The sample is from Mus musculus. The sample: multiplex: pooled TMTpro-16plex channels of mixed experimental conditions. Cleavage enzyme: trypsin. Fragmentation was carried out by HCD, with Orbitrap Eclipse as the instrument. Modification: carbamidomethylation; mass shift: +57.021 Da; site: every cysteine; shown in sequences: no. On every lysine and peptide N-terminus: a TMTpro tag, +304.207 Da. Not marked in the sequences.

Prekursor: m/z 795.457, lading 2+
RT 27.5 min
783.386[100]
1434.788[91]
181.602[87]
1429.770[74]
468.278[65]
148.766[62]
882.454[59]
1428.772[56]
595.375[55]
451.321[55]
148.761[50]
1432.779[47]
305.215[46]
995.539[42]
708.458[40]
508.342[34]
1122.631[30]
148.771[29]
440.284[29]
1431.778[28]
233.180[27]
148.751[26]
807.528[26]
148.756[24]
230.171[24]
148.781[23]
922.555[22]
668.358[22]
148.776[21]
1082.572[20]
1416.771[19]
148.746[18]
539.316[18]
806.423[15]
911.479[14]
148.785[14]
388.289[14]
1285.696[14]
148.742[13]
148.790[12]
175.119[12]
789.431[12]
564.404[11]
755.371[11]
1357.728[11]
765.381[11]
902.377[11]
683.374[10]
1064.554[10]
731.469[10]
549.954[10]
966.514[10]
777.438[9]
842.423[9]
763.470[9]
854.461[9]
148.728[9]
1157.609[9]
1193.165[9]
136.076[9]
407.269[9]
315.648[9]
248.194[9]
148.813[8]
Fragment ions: 783.386 = b4, 468.278 = b1, 882.454 = b5, 595.375 = y3, 451.321 = y1, 305.215 = cleaved tag, 995.539 = b6, 708.458 = y4, 508.342 = y2, 1122.631 = y8, 440.284 = a1, 807.528 = y5, 922.555 = y6, 668.358 = b3, 1082.572 = b7, 539.316 = b2, 765.381 = b4-H2O, 1064.554 = b7-H2O, 854.461 = a5, 136.076 = Y immonium
Likeliest peptide: YAEDVLSGK
ID confidence: 0.99
PTMs: only the fixed ones | Theoretical neutral mass: 1588.8958 Da | Intensity explained: 41% | Cleavages seen: 8 of 8 | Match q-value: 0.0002 | Species: Mus musculus | Residues whose order the peaks leave open: none